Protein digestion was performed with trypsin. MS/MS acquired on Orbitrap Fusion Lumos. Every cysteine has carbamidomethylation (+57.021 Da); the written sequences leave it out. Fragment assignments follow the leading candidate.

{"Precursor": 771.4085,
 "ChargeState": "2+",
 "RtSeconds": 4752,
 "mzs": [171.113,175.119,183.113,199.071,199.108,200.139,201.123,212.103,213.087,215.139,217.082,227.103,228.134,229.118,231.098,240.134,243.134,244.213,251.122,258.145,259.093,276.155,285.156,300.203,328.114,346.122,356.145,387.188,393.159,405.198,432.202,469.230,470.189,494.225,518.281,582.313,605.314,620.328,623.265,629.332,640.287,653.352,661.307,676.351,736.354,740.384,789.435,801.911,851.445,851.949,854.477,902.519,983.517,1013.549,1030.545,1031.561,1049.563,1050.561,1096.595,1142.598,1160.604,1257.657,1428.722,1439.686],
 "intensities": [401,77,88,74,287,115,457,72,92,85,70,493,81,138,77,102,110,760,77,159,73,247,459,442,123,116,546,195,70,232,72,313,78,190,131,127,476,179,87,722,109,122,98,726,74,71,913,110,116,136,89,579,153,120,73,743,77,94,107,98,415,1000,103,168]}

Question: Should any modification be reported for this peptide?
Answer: No, none to report.

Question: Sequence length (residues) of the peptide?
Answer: 14 amino acid residues.

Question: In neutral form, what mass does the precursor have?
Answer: Result 1540.802 Da; calc: (m/z − 1.00728) × 2.

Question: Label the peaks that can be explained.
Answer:
171.113,b2
183.113,SI-H2O internal
199.108,PE-CO internal
201.123,SI internal
212.103,NP internal
215.139,EI-CO internal
227.103,PE internal
231.098,EE-CO internal
243.134,EI internal
258.145,y2-H2O
259.093,EE internal
276.155,y2
285.156,b3
356.145,PEE internal
387.188,y3-H2O
405.198,y3
469.230,PEEI internal
470.189,NPEE internal
494.225,b5-NH3
518.281,y4
582.313,PEEIL internal
605.314,y5
620.328,y11-H2O²⁺
623.265,b6-NH3
629.332,y11²⁺
640.287,b6
653.352,PEEILA internal
676.351,y6
736.354,b7-NH3
789.435,y7
902.519,y8
1013.549,y9-H2O
1031.561,y9
1142.598,y10-H2O
1160.604,y10
1257.657,y11
1428.722,y13

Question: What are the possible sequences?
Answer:
1. LGNPEEILASIEEK	99%

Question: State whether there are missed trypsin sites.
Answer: No missed cleavages.

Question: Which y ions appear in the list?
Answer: y2, y3, y4, y5, y6, y7, y8, y9, y10, y11 and y13.

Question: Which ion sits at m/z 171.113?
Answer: m/z 171.113 is assigned as b2, that is, the first 2 residues (LG), charge 1+.

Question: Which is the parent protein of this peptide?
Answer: cysteine--tRNA ligase (EHI_169700, C4M8V1), residues 578 to 591.